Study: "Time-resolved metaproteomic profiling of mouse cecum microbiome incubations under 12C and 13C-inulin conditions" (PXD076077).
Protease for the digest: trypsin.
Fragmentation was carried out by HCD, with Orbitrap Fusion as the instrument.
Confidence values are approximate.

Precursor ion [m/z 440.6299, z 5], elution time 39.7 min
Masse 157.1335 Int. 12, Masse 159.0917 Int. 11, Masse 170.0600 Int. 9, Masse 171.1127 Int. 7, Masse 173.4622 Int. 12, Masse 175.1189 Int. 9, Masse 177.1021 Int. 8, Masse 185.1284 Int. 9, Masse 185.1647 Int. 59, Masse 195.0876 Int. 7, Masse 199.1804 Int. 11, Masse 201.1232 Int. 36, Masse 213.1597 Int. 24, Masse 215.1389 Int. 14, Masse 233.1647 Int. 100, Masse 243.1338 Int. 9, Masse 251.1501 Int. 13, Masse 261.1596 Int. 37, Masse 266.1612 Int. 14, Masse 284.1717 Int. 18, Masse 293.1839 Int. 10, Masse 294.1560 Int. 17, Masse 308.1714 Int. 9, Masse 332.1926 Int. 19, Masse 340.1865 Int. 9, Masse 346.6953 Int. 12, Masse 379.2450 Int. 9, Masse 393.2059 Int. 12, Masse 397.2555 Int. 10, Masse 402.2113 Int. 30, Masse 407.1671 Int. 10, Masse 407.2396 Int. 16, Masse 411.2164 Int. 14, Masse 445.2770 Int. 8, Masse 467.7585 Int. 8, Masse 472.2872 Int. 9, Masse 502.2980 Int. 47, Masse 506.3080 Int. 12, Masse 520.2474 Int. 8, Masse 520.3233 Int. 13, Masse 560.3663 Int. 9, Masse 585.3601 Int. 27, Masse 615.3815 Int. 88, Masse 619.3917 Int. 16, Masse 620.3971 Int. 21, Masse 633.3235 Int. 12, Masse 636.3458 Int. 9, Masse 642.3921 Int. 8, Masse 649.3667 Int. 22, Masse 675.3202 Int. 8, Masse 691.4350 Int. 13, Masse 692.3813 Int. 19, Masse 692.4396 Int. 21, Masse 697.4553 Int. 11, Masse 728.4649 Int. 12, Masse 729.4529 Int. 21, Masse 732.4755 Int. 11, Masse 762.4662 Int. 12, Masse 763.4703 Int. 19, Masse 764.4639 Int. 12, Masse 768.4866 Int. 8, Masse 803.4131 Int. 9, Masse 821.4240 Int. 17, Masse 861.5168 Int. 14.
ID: LVVGHILEC[+57.0215]EDIEGTHLHK
Estimated probability: 50%
Not ruled out: IVVGHILEC[+57.0215]EDIEGTHLHK (50%)
The I/L forms fit the peaks equally well.
Assignments (best match): 185.1647: a2; 213.1597: b2; 266.1612: y2-H2O; 284.1717: y2; 294.1560: int. VGH; 308.1714: int. GHI; 346.6953: y6²⁺; 379.2450: y3-H2O; 397.2555: y3; 402.2113: y7-H2O²⁺; 407.2396: int. VGHI; 411.2164: y7²⁺; 467.7585: y8²⁺; 506.3080: b5; 619.3917: b6; 692.3813: y6; 732.4755: b7; 803.4131: y7-H2O; 821.4240: y7; 861.5168: b8